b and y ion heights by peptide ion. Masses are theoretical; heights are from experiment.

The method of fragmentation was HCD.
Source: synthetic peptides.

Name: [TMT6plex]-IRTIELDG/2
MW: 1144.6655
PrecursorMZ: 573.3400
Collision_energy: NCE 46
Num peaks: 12
191.066 46 y2+
304.150 6 y3+
343.254 100 b1+
357.247 11 b4++
421.768 94 b5++
478.311 9 b6++
499.355 17 b2+
535.824 23 b7++
600.403 14 b3+
713.487 17 b4+
803.426 11 y7+
842.530 51 b5+

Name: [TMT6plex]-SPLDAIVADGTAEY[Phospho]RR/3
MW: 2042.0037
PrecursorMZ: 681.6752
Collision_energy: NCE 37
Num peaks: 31
175.119 19 y1+
287.629 15 y3++
317.202 25 b1+
331.220 1 y2+
352.150 2 y4++
387.668 6 y5++
414.255 4 b2+
438.192 7 y6++
466.703 97 y7++
524.216 11 y8++
527.339 6 b3+
559.735 17 y9++
574.250 9 y3+
609.269 18 y10++
642.366 69 b4+
665.811 3 y11++
701.330 10 y12++
703.292 6 y4+
713.403 100 b5+
774.329 11 y5+
826.487 57 b6+
863.912 7 y15++
875.377 4 y6+
925.556 10 b7+
932.399 19 y7+
934.953 3 b15++
996.593 2 b8+
1047.426 9 y8+
1111.620 10 b9+
1118.463 11 y9+
1217.531 4 y10+

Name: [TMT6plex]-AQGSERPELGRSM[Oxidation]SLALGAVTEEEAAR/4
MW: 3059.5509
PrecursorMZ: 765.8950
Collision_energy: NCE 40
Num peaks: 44
175.119 75 y1+
246.156 8 y2+
301.207 16 b1+
317.193 47 y3+
429.266 12 b2+
429.735 57 b6++
446.236 43 y4+
470.927 14 b11+++
486.287 12 b3+
499.937 4 b12+++
542.783 24 b8++
573.319 18 b4+
575.278 49 y5+
599.325 10 b9++
627.836 12 b10++
639.333 2 b16+++
665.354 6 y13++
677.028 2 b17+++
696.035 8 b18+++
702.362 27 b5+
704.321 39 y6+
705.886 2 b11++
719.714 18 b19+++
749.402 4 b12++
752.737 8 b20+++
786.420 8 b21+++
787.073 4 y22+++
805.369 100 y7+
829.434 4 b22+++
830.087 4 y23+++
872.448 4 b23+++
904.437 43 y8+
915.462 6 b24+++
932.465 4 y18++
958.497 4 b16++
975.474 27 y9+
1032.496 92 y10+
1079.068 4 b19++
1102.055 4 y21++
1145.580 33 y11+
1197.642 4 b9+
1216.617 27 y12+
1329.701 16 y13+
1416.733 8 y14+

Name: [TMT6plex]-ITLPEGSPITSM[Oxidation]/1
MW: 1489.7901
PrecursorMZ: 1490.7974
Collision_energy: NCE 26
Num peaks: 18
343.254 9 b1+
354.133 2 y3+
444.302 13 b2+
557.386 62 b3+
564.270 19 y5+
651.302 2 y6+
654.439 3 b4+
708.323 1 y7+
783.481 40 b5+
840.503 18 b6+
927.535 100 b7+
934.419 96 y9+
1024.588 2 b8+
1047.503 14 y10+
1137.672 47 b9+
1148.550 15 y11+
1238.719 31 b10+
1325.751 33 b11+

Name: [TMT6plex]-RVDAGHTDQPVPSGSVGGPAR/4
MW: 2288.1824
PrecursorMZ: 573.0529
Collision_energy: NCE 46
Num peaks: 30
175.119 9 y1+
193.639 2 b1++
229.130 2 y5++
289.166 8 b6+++
300.687 16 b3++
322.849 5 b7+++
336.206 2 b4++
343.209 3 y3+
361.191 23 b8+++
364.716 9 b5++
386.271 3 b1+
400.230 6 y4+
403.877 10 b9+++
433.246 37 b6++
457.252 15 y5+
483.770 5 b7++
540.793 5 y12++
541.283 100 b8++
556.320 4 y6+
600.367 11 b3+
605.312 33 b9++
643.352 2 y7+
671.404 2 b4+
700.374 9 y8+
728.425 9 b5+
787.406 14 y9+
865.484 2 b6+
867.442 5 b15++
884.458 61 y10+
1081.559 3 b8+

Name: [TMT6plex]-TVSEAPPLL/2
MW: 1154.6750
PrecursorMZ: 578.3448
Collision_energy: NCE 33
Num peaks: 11
132.102 2 y1+
245.186 2 y2+
331.218 2 b1+
342.239 10 y3+
430.286 4 b2+
439.292 43 y4+
517.318 2 b3+
646.361 38 b4+
717.398 100 b5+
814.451 4 b6+
1024.588 3 b8+

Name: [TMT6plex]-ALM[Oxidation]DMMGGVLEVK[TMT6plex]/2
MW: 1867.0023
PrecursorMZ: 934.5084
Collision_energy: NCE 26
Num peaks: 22
301.207 31 b1+
376.276 100 y1+
414.291 34 b2+
475.344 56 y2+
561.327 15 b3+
604.387 30 y3+
676.354 71 b4+
717.471 29 y4+
816.539 6 y5+
873.561 12 y6+
930.582 39 y7+
938.435 21 b6+
995.456 7 b7+
1061.623 20 y8+
1151.546 21 b9+
1192.663 63 y9+
1264.630 13 b10+
1307.690 17 y10+
1393.673 23 b11+
1454.725 8 y11+
1492.741 25 b12+
1567.810 10 y12+

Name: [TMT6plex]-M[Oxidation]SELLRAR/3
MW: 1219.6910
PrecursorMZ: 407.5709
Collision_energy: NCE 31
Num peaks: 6
175.119 67 y1+
246.156 17 y2+
314.716 100 y5++
379.238 50 y6++
422.754 50 y7++
593.280 17 b3+

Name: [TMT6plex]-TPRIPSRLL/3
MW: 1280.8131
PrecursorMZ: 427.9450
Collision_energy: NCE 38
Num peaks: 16
132.102 19 y1+
245.186 6 y2+
292.690 100 b3++
293.190 47 y5++
331.218 86 b1+
349.232 21 b4++
349.732 8 y6++
397.758 4 b5++
401.287 5 y3+
427.782 9 y7++
441.274 19 b6++
476.309 25 y8++
488.319 18 y4+
519.325 1 b7++
585.372 86 y5+
698.456 13 y6+

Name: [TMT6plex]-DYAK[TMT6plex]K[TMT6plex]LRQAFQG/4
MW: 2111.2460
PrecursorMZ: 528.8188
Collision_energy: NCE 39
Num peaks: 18
204.098 23 y2+
345.197 100 b1+
351.166 4 y3+
431.943 52 b5+++
468.781 8 b4++
469.637 40 b6+++
508.260 21 b2+
511.992 10 y9+++
521.671 62 b7+++
535.672 15 y10+++
564.357 21 b8+++
588.036 35 b9+++
588.856 6 y8++
590.026 67 y11+++
637.059 60 b10+++
679.745 10 b11+++
703.952 8 b6++
819.447 8 y7+

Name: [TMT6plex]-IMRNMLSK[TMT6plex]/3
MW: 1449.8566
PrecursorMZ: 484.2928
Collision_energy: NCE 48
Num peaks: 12
315.702 24 b3++
343.254 100 b1+
372.723 12 b4++
376.276 50 y1+
463.308 76 y2+
474.295 39 b2+
576.392 21 y3+
630.396 3 b3+
707.432 4 y4+
744.439 4 b4+
821.475 4 y5+
875.479 4 b5+